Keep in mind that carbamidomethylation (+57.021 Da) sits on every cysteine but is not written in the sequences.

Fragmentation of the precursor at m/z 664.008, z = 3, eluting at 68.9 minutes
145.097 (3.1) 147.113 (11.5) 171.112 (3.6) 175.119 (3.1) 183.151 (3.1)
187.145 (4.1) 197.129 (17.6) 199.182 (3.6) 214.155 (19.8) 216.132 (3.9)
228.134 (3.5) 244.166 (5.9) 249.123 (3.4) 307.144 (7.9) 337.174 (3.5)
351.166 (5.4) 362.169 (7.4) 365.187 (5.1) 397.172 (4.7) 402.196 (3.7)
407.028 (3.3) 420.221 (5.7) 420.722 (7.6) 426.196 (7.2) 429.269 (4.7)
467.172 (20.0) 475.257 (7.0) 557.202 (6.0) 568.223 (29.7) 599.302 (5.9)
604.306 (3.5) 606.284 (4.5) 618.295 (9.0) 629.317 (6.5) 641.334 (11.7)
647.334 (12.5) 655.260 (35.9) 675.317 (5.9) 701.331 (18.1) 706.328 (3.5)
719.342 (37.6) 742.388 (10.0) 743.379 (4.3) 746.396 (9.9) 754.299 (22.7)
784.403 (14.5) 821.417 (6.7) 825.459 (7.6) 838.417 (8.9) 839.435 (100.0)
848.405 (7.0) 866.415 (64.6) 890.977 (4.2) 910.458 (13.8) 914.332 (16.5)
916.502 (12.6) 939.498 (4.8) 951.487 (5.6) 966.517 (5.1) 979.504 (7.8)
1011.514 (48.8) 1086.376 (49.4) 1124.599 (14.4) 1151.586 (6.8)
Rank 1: ERGFQTFITAPTYLMSK
Confidence in the match: confident, 99%
Modified residues: none; Share of listed intensity explained: 51%; Bonds covered: 10 of 16; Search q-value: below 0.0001; Species: Sordaria macrospora; Order not fixed by the main ion series: E1-Q5, Y13-L14, M15-S16
Fragment assignments:
  147.113 y1
  365.187 y3
  641.334 y5
  742.388 y6
  839.435 y7
  420.221 y7 2+
  910.458 y8
  1011.514 y9
  1124.599 y10
  618.295 b5
  719.342 b6
  866.415 b7
  979.504 b8
  1151.586 b10
  216.132 y2-H2O
  821.417 y7-H2O
  701.331 b6-H2O
  351.166 b6-H2O 2+
  848.405 b7-H2O
  838.417 a7
  249.123 int. TF
  362.169 int. PTY
  475.257 int. PTYL

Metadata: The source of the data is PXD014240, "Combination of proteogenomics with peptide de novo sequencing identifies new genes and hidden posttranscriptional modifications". Sample: Sordaria macrospora. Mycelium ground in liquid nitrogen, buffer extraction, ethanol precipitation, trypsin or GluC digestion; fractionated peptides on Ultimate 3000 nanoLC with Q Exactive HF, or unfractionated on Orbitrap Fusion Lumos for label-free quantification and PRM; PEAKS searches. The sample: strain: R19027 (wild type); genotype: wild type; genome: PRJNA391581; material: mycelium; time: 7 days; medium: BMM liquid medium; method: trypsin digestion, pH 8. Enzyme used for proteolysis: trypsin.